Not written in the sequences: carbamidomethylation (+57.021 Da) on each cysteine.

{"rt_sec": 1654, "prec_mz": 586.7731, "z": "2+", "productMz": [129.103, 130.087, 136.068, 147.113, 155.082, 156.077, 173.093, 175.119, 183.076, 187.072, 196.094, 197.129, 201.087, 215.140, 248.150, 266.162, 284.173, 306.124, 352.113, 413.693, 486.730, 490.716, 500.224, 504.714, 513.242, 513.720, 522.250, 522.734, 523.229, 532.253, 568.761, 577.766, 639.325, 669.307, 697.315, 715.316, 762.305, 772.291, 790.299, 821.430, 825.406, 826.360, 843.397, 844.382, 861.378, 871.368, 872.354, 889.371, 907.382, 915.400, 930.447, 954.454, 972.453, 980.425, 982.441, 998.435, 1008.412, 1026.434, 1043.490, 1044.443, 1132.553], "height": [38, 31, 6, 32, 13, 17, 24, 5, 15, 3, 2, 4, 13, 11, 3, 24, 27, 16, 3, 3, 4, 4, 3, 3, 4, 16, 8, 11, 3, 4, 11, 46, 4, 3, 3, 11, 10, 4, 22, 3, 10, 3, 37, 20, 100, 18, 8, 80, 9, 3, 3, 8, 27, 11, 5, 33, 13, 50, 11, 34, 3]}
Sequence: EAEGFYAVHK plus a sodium ion in place of a proton (+21.982 Da), site not determined
Certainty: 90%
Source protein: Nucleoside diphosphate kinase (ndk, Q57E46)
Protein's organism: Brucella abortus
Marked peaks:
- y1+, 147.113
- y2+, 284.173
- y7+, 821.430
- y8+, 972.453
- y8++, 486.730
- y9+, 1043.490
- y9++, 522.250
- b2+, 201.087
- b3+, 352.113
- b7+, 790.299
- b8+, 889.371
- b9+, 1026.434
- b9++, 513.720
- y1-H2O+, 129.103
- y1-NH3+, 130.087
- y2-H2O+, 266.162
- y8-H2O+, 954.454
- y9-H2O++, 513.242
- b2-H2O+, 183.076
- b7-H2O+, 772.291
- b8-H2O+, 871.368
- b9-H2O+, 1008.412
- b9-H2O++, 504.714
- a2+, 173.093
- a7+, 762.305
- a8+, 861.378
- a9+, 998.435
- precursor-H2O++, 577.766

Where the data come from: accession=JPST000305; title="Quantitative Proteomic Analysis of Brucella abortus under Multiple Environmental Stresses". The origin of the sample is Brucella abortus. Digestion was done with trypsin. Instrument used: Q Exactive.